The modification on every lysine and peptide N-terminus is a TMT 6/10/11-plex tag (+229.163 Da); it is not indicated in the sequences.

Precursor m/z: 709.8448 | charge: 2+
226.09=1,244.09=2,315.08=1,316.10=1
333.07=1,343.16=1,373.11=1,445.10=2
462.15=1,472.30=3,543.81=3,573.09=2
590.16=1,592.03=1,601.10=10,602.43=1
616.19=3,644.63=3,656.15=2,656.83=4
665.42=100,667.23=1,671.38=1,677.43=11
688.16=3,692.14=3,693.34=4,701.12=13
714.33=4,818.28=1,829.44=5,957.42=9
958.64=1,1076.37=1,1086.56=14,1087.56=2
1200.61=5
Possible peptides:
1. IEELDQENEA, near certain, 99%
Molecular formula: C56[13C]4H96N13[15N]O25; Theoretical neutral mass: 1417.6776 Da; Mass error: -1.8 ppm; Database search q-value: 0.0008; Source protein: Matrin-3 (MATR3, P43243); Location: 720-729; Species: Homo sapiens; Peptide ends: one end was not made by the enzyme; Stretches of unproven order: I1-E2, E3-L4, E9-A10
Marked peaks:
* 1086.56 = b7+
* 701.12 = p-H2O++
* 957.42 = b6+
* 1200.61 = b8+
* 829.44 = b5+
* 714.33 = b4+
* 688.16 = y6-NH3+
* 472.30 = b2+
* 445.10 = y4-NH3+
* 1087.56 = b7+ 13C
* 462.15 = y4+

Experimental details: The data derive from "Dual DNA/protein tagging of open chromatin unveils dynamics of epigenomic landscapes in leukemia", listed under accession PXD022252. Species of origin: Homo sapiens. Conditions of this sample: material: nuclear lysate; extract: streptavidin enrichment of biotin-tagged chromatin proteins. The sample was digested using trypsin. The spectra come from LTQ Orbitrap, and fragmentation was by CID. The fragment scans are low resolution (about ±0.5 m/z).